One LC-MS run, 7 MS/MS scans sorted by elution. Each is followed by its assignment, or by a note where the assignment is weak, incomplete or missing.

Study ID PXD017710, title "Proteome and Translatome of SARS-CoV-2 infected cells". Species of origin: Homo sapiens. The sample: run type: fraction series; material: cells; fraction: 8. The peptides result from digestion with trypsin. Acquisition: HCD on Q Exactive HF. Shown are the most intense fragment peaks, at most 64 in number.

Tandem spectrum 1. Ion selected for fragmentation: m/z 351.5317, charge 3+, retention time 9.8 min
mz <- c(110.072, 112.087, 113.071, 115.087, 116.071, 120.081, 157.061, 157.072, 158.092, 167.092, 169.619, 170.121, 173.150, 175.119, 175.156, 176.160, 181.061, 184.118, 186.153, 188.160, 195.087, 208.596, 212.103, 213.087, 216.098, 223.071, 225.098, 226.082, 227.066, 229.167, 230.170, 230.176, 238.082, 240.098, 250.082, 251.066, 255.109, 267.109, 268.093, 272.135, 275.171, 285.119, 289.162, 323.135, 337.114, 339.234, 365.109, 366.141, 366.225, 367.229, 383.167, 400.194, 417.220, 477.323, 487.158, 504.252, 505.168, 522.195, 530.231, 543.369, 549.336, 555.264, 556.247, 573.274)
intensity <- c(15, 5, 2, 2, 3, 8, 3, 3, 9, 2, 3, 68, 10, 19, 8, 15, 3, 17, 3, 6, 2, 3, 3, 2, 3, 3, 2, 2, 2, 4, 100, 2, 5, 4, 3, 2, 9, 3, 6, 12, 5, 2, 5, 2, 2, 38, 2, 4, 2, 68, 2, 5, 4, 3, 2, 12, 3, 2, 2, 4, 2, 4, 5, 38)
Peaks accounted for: cleaved tag at 230.170, b1 at 367.229, a1 at 339.234, y5 at 573.274, y1 at 175.119, b1^2+ at 184.118, imm H at 110.072, y4 at 504.252, y2-NH3 at 272.135, y1-NH3 at 158.092, y2 at 289.162, y5-NH3 at 556.247, y3-NH3 at 400.194, imm R-NH3 at 112.087, b3^2+ at 275.171, y3 at 417.220, y5-H2O at 555.264, SQ internal at 216.098, S(-18.01)S internal at 157.061, S(-18.01)SQ-H2O internal at 267.109, S(-18.01)SQ internal at 285.119, b3 at 549.336
Top hit: (+229.16)-HLS(-18.01)SQNR
Probability correct: 0.90

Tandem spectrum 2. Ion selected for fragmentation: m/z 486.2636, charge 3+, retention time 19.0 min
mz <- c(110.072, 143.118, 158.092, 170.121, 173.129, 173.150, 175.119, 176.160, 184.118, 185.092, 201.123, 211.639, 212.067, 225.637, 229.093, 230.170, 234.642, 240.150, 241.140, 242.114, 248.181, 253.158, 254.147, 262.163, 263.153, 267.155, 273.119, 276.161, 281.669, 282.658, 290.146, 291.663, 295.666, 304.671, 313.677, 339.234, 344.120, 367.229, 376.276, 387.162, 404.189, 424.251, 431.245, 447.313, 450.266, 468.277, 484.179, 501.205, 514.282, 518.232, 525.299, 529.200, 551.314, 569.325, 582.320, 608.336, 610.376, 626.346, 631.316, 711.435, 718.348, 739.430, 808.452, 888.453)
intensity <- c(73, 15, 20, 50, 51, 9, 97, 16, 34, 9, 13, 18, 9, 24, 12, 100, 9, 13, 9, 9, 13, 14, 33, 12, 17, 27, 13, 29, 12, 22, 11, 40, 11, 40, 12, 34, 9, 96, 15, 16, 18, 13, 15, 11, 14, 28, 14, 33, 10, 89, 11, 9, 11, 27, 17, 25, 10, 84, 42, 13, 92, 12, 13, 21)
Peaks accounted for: cleaved tag at 230.170, y1 at 175.119, b1 at 367.229, y6 at 718.348, y4 at 518.232, b4 at 626.346, imm H at 110.072, LS-CO internal at 173.129, y5 at 631.316, b4-H2O^2+ at 304.671, a1 at 339.234, b1^2+ at 184.118, y4-NH3 at 501.205, b3-H2O^2+ at 276.161, b2 at 468.277, b3 at 569.325, b4-H2O at 608.336, b2-H2O^2+ at 225.637, y8 at 888.453, y1-NH3 at 158.092, y3 at 404.189, y3-NH3 at 387.162, b2-H2O at 450.266, y2-NH3 at 273.119, a5 at 711.435, b6-H2O at 808.452, LS internal at 201.123, b5 at 739.430, b4^2+ at 313.677, NN internal at 229.093, y2 at 290.146, b3-H2O at 551.314, b2^2+ at 234.642, NND internal at 344.120
Top hit: (+229.16)-HTTGLSLNNDR
Probability correct: 0.99

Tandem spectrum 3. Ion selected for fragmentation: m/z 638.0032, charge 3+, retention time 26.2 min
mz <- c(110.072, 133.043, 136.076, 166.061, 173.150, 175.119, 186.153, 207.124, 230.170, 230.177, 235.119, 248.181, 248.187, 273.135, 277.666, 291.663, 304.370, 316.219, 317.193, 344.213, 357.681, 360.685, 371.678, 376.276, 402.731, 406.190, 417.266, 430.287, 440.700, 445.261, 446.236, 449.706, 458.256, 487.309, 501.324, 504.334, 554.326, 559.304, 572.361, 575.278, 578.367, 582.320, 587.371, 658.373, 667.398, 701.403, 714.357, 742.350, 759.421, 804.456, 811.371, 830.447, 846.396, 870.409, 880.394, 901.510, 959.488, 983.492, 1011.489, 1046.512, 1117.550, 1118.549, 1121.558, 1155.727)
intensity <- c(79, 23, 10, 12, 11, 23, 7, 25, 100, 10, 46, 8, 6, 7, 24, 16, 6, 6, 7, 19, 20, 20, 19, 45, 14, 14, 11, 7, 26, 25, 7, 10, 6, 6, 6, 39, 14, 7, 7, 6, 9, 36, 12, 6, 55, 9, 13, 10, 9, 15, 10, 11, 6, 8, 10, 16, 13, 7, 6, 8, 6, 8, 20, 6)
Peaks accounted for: cleaved tag at 230.170, imm H at 110.072, y3 at 667.398, PH internal at 235.119, y1 at 376.276, y2 at 504.334, b3 at 582.320, b6-H2O^2+ at 440.700, PH-CO internal at 207.124, b2 at 445.261, imm C(cam) at 133.043, b4^2+ at 371.678, b1 at 344.213, y5 at 901.510, b3^2+ at 291.663, y4 at 804.456, y4^2+ at 402.731, a3 at 554.326, b5^2+ at 406.190, a4 at 714.357, a2 at 417.266, b5 at 811.371, b6^2+ at 449.706, b6-H2O at 880.394, imm Y at 136.076, b4 at 742.350, a7 at 983.492, a1 at 316.219, y2-NH3 at 487.309, b7 at 1011.489
Top hit: (+229.16)-NTHC(+57.02)S(-18.01)SLPHYQK(+229.16)
Probability correct: 0.85
Could also be: (+229.16)-NTHC(+57.02)SS(-18.01)LPHYQK(+229.16) (0.05)
The peaks do not settle the modification site.

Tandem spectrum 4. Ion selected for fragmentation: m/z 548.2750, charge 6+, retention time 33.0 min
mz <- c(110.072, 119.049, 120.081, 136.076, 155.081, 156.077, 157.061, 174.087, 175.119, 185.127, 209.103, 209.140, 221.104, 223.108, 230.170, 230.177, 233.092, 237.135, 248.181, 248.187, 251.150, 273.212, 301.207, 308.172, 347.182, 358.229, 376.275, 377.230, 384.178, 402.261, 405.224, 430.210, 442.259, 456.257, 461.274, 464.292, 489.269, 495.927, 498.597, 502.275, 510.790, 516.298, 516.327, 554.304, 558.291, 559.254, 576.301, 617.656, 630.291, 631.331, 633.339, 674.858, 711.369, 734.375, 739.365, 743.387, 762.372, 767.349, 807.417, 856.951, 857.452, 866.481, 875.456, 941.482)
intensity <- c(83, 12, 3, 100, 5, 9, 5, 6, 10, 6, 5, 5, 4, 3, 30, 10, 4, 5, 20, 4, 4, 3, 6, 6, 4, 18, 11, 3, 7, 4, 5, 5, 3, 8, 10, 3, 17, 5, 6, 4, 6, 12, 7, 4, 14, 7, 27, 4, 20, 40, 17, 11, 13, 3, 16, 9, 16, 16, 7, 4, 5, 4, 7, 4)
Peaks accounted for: imm Y at 136.076, imm H at 110.072, cleaved tag at 230.170, b4 at 576.301, b2 at 358.229, y12^2+ at 633.339, b3 at 489.269, b5 at 739.365, b4-H2O at 558.291, a5 at 711.369, a3 at 461.274, y1 at 175.119, y4 at 456.257, b1 at 301.207, y9^2+ at 510.790, GLH internal at 308.172, HV internal at 237.135, PGLH internal at 405.224, HV-CO internal at 209.140, PG internal at 155.081, LH internal at 251.150, y10^2+ at 554.304, y8-NH3 at 866.481, y9-NH3^2+ at 502.275, a1 at 273.212, y8^2+ at 442.259
Top hit: (+229.16)-AGMSYYNSPGLHVQHM(+15.99)GTSHGITRPSPR isolated at M+1
Probability correct: 0.65
Could also be: (+229.16)-AGMSYYNSP(+15.99)GLHVQHMGTSHGITRPSPR isolated at M+1 (0.20)
The peaks do not settle the modification site.

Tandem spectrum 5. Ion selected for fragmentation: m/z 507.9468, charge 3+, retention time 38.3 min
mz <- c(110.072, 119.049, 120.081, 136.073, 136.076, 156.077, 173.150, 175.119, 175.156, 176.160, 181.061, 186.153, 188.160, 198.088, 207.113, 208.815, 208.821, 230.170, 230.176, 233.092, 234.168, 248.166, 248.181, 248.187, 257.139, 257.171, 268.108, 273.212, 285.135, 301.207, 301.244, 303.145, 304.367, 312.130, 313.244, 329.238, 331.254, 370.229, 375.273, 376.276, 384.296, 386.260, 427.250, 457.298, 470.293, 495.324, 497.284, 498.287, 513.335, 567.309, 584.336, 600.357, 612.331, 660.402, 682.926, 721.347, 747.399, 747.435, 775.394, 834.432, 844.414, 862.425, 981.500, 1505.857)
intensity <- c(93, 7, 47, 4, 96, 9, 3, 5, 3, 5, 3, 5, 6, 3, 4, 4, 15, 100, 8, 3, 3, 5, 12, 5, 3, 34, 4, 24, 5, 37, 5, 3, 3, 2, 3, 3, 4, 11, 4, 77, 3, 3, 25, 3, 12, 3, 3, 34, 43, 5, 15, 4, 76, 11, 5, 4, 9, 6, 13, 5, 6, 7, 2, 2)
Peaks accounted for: cleaved tag at 230.170, imm Y at 136.076, imm H at 110.072, y1 at 376.276, b5 at 612.331, imm F at 120.081, y2 at 513.335, b1 at 301.207, y2^2+ at 257.171, b4 at 498.287, b3 at 427.250, a1 at 273.212, a5 at 584.336, b6 at 775.394, a4 at 470.293, y3 at 660.402, b2 at 370.229, a6 at 747.399, b7 at 862.425, b7-H2O at 844.414, y4 at 747.435, FH internal at 285.135, a7 at 834.432, y2-H2O at 495.324, FH-CO internal at 257.139, S(-18.01)GA internal at 198.088, S(-18.01)GAN internal at 312.130
Top hit: (+229.16)-AS(-18.01)GANYSFHK(+229.16)
Probability correct: 0.90

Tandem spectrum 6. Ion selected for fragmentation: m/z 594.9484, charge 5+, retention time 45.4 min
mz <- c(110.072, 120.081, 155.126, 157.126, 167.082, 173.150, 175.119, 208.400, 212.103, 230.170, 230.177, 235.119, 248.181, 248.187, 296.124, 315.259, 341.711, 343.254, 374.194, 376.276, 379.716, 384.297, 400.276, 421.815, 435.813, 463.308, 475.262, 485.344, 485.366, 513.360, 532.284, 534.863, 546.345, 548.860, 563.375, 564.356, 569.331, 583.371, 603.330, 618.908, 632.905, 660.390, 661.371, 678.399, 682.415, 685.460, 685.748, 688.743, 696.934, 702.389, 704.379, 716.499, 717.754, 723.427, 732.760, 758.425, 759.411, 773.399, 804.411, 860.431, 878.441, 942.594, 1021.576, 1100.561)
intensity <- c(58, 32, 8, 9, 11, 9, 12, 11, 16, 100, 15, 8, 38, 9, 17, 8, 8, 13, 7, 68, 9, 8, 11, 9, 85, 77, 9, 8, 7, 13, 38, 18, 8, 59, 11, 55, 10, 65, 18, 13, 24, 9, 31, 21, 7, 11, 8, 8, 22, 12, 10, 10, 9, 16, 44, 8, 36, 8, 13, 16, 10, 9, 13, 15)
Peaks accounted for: cleaved tag at 230.170, b4^2+ at 435.813, y2 at 463.308, y1 at 376.276, b7^2+ at 583.371, b6^2+ at 548.860, imm H at 110.072, y3 at 564.356, b16^3+ at 732.760, y4-NH3 at 661.371, b8^2+ at 632.905, b9^2+ at 696.934, y4 at 678.399, PES(-18.01) internal at 296.124, NP internal at 212.103, b1 at 343.254, b3 at 513.360, b2 at 400.276, y5-NH3^2+ at 379.716, y4-H2O at 660.390, y5-NH3 at 758.425, y3-H2O at 546.345, a1 at 315.259, PH internal at 235.119, a3 at 485.366
Top hit: (+229.16)-LGIK(+229.16)PES(-18.01)VQPHRPTTNPNTSK(+229.16)
Probability correct: 0.90

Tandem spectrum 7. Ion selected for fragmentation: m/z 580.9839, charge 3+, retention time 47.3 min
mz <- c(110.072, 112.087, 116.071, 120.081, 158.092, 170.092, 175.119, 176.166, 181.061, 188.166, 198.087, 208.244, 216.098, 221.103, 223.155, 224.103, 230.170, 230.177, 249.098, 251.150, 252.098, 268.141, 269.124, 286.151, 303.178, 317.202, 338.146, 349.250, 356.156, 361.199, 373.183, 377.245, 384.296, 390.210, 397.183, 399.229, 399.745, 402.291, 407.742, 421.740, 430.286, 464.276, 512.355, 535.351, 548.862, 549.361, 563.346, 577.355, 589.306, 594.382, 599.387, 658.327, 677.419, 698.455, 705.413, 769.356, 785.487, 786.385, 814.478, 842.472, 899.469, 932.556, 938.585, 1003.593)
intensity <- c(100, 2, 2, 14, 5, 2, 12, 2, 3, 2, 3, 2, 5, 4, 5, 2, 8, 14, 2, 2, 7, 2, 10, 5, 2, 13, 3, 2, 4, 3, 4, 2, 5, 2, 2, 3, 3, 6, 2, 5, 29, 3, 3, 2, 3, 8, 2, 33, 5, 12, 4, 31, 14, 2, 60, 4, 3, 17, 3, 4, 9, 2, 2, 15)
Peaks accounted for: imm H at 110.072, b4 at 705.413, b3 at 577.355, y6 at 658.327, b2 at 430.286, y7 at 786.385, imm F at 120.081, a4 at 677.419, b1 at 317.202, y1 at 175.119, QS(-18.01)A internal at 269.124, y8 at 899.469, cleaved tag at 230.170, a3 at 549.361, a2 at 402.291, b5^2+ at 421.740, y5 at 589.306, y2-NH3 at 286.151, QS internal at 216.098, HI-CO internal at 223.155, y1-NH3 at 158.092, S(-18.01)AQS internal at 356.156, y7-NH3 at 769.356, y3-NH3 at 373.183, b5 at 842.472, QS(-18.01) internal at 198.087, a5 at 814.478, HI internal at 251.150, QS(-18.01)-CO internal at 170.092, imm R-NH3 at 112.087, y2 at 303.178, y3 at 390.210, QS(-18.01)AQ internal at 397.183
Top hit: (+229.16)-SIFQHIQS(-18.01)AQSQR
Probability correct: 0.90